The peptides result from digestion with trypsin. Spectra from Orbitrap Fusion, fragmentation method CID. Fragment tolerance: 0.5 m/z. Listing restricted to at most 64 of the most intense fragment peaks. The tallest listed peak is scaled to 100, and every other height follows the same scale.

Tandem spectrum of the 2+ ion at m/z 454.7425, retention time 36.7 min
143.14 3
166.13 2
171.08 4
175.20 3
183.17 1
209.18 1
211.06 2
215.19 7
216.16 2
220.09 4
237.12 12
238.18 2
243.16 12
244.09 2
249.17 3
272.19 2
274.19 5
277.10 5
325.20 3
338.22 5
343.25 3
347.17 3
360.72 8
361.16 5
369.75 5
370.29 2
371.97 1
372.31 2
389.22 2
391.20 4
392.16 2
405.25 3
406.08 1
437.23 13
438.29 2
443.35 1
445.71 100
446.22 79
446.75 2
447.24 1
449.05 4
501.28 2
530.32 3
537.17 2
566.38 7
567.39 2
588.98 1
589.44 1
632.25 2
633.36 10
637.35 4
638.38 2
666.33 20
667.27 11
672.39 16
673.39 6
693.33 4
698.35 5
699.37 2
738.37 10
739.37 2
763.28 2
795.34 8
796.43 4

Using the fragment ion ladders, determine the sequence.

Precursor record: m/z 454.7425 | charge 2+ | neutral mass 907.470 Da.

y series from the C-terminal end, starting value H2O + H+ (19.018):
y1 175.20: +156.18 = R
y2 338.22: +163.02 = Y
y3 437.23: +99.01 = V
y4 566.38: +129.15 = E
y5 637.35: +70.97 = A
y6 738.37: +101.02 = T
y7 795.34: +56.97 = G
Difference between MH+ and the last y ion: 113.14 = L/I

b ions read from the N-terminal end; the starting point is a proton (1.007):
b2 171.08: +170.07 = perhaps A + V, or G + L/I (order unknown)
b3 272.19: +101.11 = T
b4 343.25: +71.06 = A

With a calculated mass of 907.476 Da, IGTAEVYR is the matched peptide. The steps do not tell L from I, so the letters chosen there are not shown by the ladders.

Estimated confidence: 99%
Fragment assignments:
ion	m/z
y1 +R	175.20
y2 +Y	338.22
y3 +V	437.23
y4 +E	566.38
y5 +A	637.35
y6 +T	738.37
y6^2+	369.75
y7 +G	795.34
b2 +IG	171.08
b3 +T	272.19
b4 +A	343.25
b4-H2O	325.20
a2	143.14
precursor-H2O^2+	445.71
y3 M+1	438.29
y4 M+1	567.39
y5 M+1	638.38
y6 M+1	739.37
y7 M+1	796.43